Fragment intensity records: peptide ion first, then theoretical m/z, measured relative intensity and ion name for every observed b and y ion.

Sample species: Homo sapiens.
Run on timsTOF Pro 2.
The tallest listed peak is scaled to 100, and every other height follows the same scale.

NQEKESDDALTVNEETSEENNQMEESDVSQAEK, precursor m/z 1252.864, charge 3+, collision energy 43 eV
863.4105 (43) = y8
977.4025 (82) = y17 2+
1017.4120 (39) = b9
1027.9264 (5) = y18 2+
1074.9562 (37) = b19 2+
1121.4957 (38) = y10
1213.9905 (100) = y21 2+
1370.5906 (45) = y24 2+

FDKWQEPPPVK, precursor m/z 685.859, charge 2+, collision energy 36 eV
343.2340 (52) = y3
391.1976 (55) = b3
440.2867 (100) = y4
537.3395 (78) = y5
577.2769 (40) = b4
666.3821 (37) = y6
705.3355 (25) = b5
794.4407 (52) = y7
834.3781 (57) = b6
980.5200 (67) = y8
1028.4836 (62) = b8
1108.6150 (43) = y9
1224.6047 (39) = b10

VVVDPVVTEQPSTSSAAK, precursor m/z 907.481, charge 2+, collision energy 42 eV
298.2125 (36) = b3
413.2395 (100) = b4
510.2922 (62) = b5
564.2988 (66) = y6
609.3607 (60) = b6
708.4291 (80) = b7
748.3835 (59) = y8
809.4767 (50) = b8
876.4421 (50) = y9
938.5193 (75) = b9
1005.4847 (54) = y10
1066.5779 (74) = b10
1106.5323 (75) = y11
1205.6008 (49) = y12
1250.6627 (35) = b12
1304.6692 (78) = y13
1401.7220 (57) = y14
1516.7489 (50) = y15
1615.8174 (34) = y16

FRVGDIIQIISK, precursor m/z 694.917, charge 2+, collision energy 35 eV
575.2936 (88) = b5
688.3777 (57) = b6
801.4617 (68) = b7
929.5203 (73) = b8
1042.6044 (74) = b9
1155.6885 (43) = b10
1242.7205 (100) = b11

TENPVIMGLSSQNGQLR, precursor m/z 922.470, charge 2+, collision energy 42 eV
288.2030 (94) = y2
345.1405 (54) = b3
416.2616 (45) = y3
442.1932 (55) = b4
541.2617 (66) = b5
587.3260 (32) = y5
654.3457 (51) = b6
715.3846 (43) = y6
785.3862 (78) = b7
802.4166 (93) = y7
842.4077 (5) = b8
889.4486 (19) = y8
955.4918 (66) = b9
1002.5327 (38) = y9
1042.5238 (49) = b10
1059.5542 (100) = y10
1190.5946 (61) = y11
1303.6787 (26) = y12
1371.6573 (18) = b13
1499.7999 (39) = y14

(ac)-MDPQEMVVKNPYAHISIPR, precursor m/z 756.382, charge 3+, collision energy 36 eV
289.0853 (62) = b2
472.2878 (50) = y4
514.1966 (56) = b4
527.2957 (94) = y9 2+
584.3171 (45) = y10 2+
585.3719 (51) = y5
607.7808 (69) = b10 2+
643.2392 (75) = b5
648.3646 (64) = y11 2+
656.3073 (75) = b11 2+
697.8988 (56) = y12 2+
722.4308 (58) = y6
737.8389 (61) = b12 2+
747.4330 (82) = y13 2+
774.2797 (73) = b6
793.4679 (62) = y7
812.9532 (55) = y14 2+
841.8869 (75) = b14 2+
873.3481 (48) = b7
877.4745 (37) = y15 2+
898.4290 (55) = b15 2+
941.5038 (55) = y16 2+
972.4165 (53) = b8
990.0302 (100) = y17 2+
1047.5437 (75) = y18 2+
1053.5840 (58) = y9
1100.5115 (56) = b9
1167.6270 (30) = y10
1214.5544 (30) = b10
1295.7219 (37) = y11

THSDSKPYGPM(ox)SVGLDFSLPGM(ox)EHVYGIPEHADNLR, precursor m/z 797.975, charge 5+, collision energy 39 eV
239.1139 (47) = b2
363.1881 (42) = y6 2+
402.2459 (65) = y3
441.1729 (38) = b4
476.2358 (27) = y8 2+
487.2223 (62) = b9 2+
517.2729 (60) = y4
588.3100 (20) = y5
642.8202 (48) = y11 2+
652.7824 (60) = b12 2+
656.2998 (35) = b6
692.3544 (31) = y12 2+
702.3167 (85) = b13 2+
725.3689 (41) = y6
730.8274 (52) = b14 2+
787.3694 (25) = b15 2+
844.8829 (61) = b16 2+
854.4115 (38) = y7
918.4171 (35) = b17 2+
927.4336 (36) = y16 2+
951.4643 (56) = y8
961.9331 (100) = b18 2+
973.4374 (33) = b9
975.9600 (22) = y17 2+
1018.4751 (42) = b19 2+
1032.5020 (59) = y18 2+
1076.0181 (49) = y19 2+
1121.5698 (11) = y10
1149.5522 (10) = y20 2+
1284.6332 (46) = y11